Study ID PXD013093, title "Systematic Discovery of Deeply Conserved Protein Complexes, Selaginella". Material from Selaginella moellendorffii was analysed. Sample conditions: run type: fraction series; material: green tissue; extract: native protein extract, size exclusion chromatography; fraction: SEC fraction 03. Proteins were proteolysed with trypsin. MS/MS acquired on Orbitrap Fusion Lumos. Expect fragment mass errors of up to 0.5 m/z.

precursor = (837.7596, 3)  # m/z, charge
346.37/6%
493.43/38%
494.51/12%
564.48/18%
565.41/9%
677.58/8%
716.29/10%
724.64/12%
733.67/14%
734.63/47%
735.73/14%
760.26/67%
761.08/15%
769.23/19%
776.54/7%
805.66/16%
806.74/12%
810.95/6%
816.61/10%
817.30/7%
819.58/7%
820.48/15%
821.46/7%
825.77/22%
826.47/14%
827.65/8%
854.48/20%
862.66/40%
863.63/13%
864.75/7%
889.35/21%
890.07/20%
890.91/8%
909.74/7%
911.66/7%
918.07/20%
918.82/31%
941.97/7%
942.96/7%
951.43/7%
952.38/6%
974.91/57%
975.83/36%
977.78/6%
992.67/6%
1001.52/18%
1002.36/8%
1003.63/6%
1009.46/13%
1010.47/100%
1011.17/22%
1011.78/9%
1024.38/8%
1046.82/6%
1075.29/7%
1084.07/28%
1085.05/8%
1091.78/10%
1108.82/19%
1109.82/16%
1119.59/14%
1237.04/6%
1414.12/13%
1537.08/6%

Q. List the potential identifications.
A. EGNFYGGNGIVGAQTALGAGLAFAQK, probability 0.99

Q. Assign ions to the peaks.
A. y3 at 346.37, y4 at 493.43, y4 isotope at 494.51, y5 at 564.48, y5 isotope at 565.41, y6 at 677.58, b15-H2O++ at 724.64, b15++ at 733.67, y7 at 734.63, y7 isotope at 735.73, b16-H2O++ at 760.26, b16++ at 769.23, y8 at 805.66, b17-H2O++ at 816.61, b17++ at 825.77, y9 at 862.66, y9 isotope at 863.63, b20++ at 918.07, y21++ at 951.43, b21++ at 974.91, b10-NH3 at 992.67, b22++ at 1010.47, y11 at 1046.82, b11 at 1108.82, b11 isotope at 1109.82, b16 at 1537.08

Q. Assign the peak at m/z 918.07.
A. Identity of m/z 918.07: b20++ - the first 20 residues (EGNFYGGNGIVGAQTALGAG), charge 2+.